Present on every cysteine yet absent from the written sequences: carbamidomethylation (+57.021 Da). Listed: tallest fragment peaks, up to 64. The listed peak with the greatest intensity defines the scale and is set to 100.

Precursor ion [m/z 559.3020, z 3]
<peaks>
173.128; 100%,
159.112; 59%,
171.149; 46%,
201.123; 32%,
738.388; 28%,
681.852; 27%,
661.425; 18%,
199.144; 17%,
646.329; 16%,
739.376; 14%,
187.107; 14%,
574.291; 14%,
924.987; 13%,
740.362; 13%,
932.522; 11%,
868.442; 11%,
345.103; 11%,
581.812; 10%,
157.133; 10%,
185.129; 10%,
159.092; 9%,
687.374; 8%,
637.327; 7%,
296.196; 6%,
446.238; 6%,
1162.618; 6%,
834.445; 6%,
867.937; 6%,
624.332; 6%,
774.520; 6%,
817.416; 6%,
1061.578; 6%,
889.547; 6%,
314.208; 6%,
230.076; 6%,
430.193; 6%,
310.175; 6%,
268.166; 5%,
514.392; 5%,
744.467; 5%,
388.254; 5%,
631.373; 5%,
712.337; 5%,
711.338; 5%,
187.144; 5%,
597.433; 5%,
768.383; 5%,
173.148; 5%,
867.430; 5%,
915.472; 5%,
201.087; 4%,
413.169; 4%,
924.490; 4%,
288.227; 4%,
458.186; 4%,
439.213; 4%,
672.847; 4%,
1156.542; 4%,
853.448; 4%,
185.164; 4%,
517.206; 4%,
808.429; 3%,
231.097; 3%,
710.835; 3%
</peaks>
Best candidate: SILAETEGMLKDLQK, probability 99%
PTMs: none
Calculated mass: 1674.8862 Da
Error: -1.2 ppm
Intensity explained: 39%
Residues whose order the peaks leave open: S1-I2, G8-M9, K11-D12, L13-K15
Fragment assignments:
173.128 → a2
201.123 → b2
296.196 → b3-18
314.208 → b3
388.254 → y3
581.812 → y10^2
631.373 → y5
637.327 → y11-18^2
646.329 → y11^2
672.847 → y12-18^2
681.852 → y12^2
738.388 → y13^2
744.467 → y6
932.522 → y8
1061.578 → y9
1162.618 → y10
Looks chimeric with: QMEQISQFLQAAER/3 at m/z 560.28, with y4 446.238, b4 517.206, y5 574.291, y6 687.374, y7 834.445

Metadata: The material is from Cricetulus griseus. The sample: strain: CHO-K1 (monoclonal antibody producing); material: cells; medium: SFM-II; treatment: temperature shift to 31 °C. Proteins were digested with trypsin. Tandem mass spectra were obtained on Orbitrap Eclipse by means of HCD fragmentation.